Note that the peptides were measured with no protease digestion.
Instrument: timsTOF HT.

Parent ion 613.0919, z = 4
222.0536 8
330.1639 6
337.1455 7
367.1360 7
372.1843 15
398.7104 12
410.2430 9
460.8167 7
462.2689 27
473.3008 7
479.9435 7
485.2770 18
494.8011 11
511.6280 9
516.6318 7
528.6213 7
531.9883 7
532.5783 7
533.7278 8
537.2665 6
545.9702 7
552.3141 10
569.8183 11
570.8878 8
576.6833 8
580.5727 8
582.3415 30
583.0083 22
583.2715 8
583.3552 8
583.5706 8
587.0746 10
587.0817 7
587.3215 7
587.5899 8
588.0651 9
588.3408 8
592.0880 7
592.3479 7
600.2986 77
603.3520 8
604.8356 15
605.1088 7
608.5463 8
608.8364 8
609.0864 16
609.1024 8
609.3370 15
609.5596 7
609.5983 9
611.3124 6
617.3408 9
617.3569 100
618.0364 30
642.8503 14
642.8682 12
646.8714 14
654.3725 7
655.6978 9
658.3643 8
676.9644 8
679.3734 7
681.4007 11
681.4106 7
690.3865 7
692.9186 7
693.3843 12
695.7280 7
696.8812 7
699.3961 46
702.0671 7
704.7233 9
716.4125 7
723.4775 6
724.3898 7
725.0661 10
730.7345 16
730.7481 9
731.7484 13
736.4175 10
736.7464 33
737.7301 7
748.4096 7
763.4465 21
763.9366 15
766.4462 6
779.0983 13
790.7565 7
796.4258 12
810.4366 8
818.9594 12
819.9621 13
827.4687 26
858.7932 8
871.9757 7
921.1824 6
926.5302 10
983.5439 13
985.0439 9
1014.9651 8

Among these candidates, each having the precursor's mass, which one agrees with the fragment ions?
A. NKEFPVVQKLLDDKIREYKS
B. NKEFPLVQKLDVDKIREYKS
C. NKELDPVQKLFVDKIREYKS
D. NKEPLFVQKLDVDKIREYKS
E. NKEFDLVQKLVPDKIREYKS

It's C: NKELDPVQKLFVDKIREYKS.

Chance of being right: 99%
Peak assignments: {"617.3569": "y15^3+", "600.2986": "b5", "699.3961": "y11^2+", "462.2689": "y7^2+", "827.4687": "y13^2+", "763.4465": "y12^2+", "485.2770": "b4", "609.0864": "parent-NH3^4+ isotope", "609.3370": "parent-NH3^4+ 2nd isotope", "372.1843": "b3", "642.8503": "y10^2+", "779.0983": "y19^3+", "398.7104": "b7^2+", "818.9594": "b14-H2O^2+", "693.3843": "y17^3+", "796.4258": "b7", "552.3141": "b14^3+", "736.4175": "y18^3+", "655.6978": "y16^3+", "583.2715": "b5-NH3", "608.8364": "parent-NH3^4+", "690.3865": "y11-H2O^2+"}